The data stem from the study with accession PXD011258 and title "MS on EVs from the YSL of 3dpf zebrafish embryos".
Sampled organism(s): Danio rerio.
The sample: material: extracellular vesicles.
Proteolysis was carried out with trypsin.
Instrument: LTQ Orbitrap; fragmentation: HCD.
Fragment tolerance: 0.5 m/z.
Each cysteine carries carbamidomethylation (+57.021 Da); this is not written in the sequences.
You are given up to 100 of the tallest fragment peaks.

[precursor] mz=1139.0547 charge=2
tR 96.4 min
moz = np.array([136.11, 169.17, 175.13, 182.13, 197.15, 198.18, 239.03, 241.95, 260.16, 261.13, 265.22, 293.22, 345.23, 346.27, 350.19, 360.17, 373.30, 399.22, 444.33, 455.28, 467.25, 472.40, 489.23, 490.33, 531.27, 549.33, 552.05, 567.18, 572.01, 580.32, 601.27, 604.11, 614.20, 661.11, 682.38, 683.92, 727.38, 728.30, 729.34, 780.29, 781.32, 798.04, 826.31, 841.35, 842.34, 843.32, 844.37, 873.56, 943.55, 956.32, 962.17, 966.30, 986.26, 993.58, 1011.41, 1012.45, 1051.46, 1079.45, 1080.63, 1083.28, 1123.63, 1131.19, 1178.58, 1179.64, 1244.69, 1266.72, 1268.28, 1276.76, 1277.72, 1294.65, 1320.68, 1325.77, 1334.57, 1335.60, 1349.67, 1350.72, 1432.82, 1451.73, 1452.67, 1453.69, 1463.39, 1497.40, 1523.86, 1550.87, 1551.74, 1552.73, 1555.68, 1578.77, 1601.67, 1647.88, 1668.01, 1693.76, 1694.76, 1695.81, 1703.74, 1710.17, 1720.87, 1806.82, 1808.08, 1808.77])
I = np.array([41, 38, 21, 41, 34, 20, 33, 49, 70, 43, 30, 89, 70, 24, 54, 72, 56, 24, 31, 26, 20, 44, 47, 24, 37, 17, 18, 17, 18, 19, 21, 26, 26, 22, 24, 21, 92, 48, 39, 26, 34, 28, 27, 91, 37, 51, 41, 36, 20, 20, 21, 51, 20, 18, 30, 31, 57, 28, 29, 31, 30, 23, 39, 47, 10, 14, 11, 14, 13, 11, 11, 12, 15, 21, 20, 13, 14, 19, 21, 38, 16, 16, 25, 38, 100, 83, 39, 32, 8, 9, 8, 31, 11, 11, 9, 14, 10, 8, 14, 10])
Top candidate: TTGIVLDAGDGVTHNVPVYEGY, 99%
Modifications: none | Formula: C101H153N25O35 | Monoisotopic mass: 2276.0961 Da | Precursor error: -0.5 ppm | Intensity explained: 27% | Cleavages seen: 11 of 21 | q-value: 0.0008 | Peptide ends: one end was not made by the enzyme
Peak annotations: {"imm Y": 136.11, "a2": 175.13, "y1": 182.13, "y2": 239.03, "b3": 260.16, "a4": 345.23, "b4": 373.30, "a5": 444.33, "b5-NH3": 455.28, "b5": 472.40, "y4": 531.27, "b7-H2O": 682.38, "y6": 727.38, "y6 13C": 728.30, "y7": 826.31, "b10": 943.55, "y10": 1178.58, "y12": 1334.57, "b15": 1451.73, "b15 13C": 1452.67, "b16": 1550.87, "b17": 1647.88}